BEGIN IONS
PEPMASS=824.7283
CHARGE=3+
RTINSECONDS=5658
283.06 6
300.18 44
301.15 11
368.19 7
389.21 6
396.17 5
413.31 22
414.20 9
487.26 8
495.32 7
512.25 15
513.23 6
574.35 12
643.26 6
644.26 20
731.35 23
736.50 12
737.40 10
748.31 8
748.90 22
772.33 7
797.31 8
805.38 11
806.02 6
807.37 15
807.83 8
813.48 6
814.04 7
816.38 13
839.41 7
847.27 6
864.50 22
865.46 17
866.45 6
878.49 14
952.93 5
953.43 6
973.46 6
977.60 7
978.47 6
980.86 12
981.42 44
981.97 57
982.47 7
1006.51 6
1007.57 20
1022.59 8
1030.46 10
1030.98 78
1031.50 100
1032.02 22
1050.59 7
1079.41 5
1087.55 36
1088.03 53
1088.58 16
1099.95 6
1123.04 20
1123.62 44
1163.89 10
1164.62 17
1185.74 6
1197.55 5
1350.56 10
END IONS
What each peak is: 300.18 -> b3, 389.21 -> y3, 396.17 -> b4-NH3, 413.31 -> b4, 495.32 -> b5-NH3, 512.25 -> b5, 513.23 -> b5 M+1, 736.50 -> y6, 748.31 -> b14²⁺, 805.38 -> b15²⁺, 864.50 -> y7, 973.46 -> b10-NH3, 977.60 -> y8, 981.42 -> y17²⁺, 1030.98 -> y18²⁺, 1123.04 -> y20²⁺, 1163.89 -> b21²⁺
Possible sequences: {"NNAIVGNIGHFDNEIQM(+15.99)EALEK": 0.99}
Modified residues: oxidation on M17; Chemical formula: C105H166N30O37S; Calculated monoisotopic mass: 2471.1751 Da; Share of listed intensity explained: 31%; Backbone bonds with an ion: 9 of 21; Order not fixed by the main ion series: G6-E14, M17-A19, L20-E21

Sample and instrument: The sample under study is from Prymnesium parvum. Sample conditions: strain: 12B1; material: lyophilized cell pellet; extract: tryptic peptides (urea/SDS lysate). Enzymatic digestion was performed using trypsin. The measurements used Orbitrap Fusion as the mass spectrometer and CID for fragmentation. Fragment m/z values are accurate only to about 0.5.